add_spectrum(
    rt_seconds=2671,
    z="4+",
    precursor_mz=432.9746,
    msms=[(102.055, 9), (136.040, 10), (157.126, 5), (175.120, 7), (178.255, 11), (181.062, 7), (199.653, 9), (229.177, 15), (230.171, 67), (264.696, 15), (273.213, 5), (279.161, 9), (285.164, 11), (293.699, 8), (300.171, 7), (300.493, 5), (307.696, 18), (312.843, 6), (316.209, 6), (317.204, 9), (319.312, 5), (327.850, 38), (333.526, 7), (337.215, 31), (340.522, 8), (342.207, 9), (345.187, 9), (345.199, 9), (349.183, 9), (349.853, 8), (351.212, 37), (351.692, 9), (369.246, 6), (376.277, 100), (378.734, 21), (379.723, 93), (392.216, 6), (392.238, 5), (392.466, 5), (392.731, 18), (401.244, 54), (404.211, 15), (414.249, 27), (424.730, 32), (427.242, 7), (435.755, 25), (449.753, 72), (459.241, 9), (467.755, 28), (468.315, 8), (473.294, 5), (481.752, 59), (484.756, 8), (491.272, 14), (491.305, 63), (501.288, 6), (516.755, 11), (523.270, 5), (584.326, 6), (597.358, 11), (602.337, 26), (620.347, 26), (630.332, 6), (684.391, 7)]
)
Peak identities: 376.277: y1 +K(+229.16) | 491.305: y2 +D | 620.347: y3 +E | 307.696: b3++ +(+229.16)-RVE | 351.212: b4++ +S | 424.730: b5++ +M(+15.99) | 481.752: b6++ +N | 473.294: y2-H2O | 602.337: y3-H2O | 468.315: b2-NH3 | 597.358: b3-NH3 | 684.391: b4-NH3 | 342.207: b4-H2O++ | 102.055: Imm-E | 230.171: cleaved tag
Ranking: {"(+229.16)-RVESM(+15.99)NM(+15.99)EDK(+229.16)": "99%"}
Explained intensity: 40%; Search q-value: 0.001; Taxon: Desulfitobacterium hafniense; Neutral mass: 1727.869 Da; Residues whose order the peaks leave open: R1-E3

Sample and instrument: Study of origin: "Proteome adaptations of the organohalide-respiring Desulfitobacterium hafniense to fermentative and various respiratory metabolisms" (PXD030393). Organism: Desulfitobacterium hafniense DCB-2. Sample details: strain: DCB-2; material: cells; extract: OFF-Gel peptide fraction; fraction: 03. Digestion of the proteins employed trypsin. Instrument: Orbitrap Fusion Lumos (fragmentation by HCD).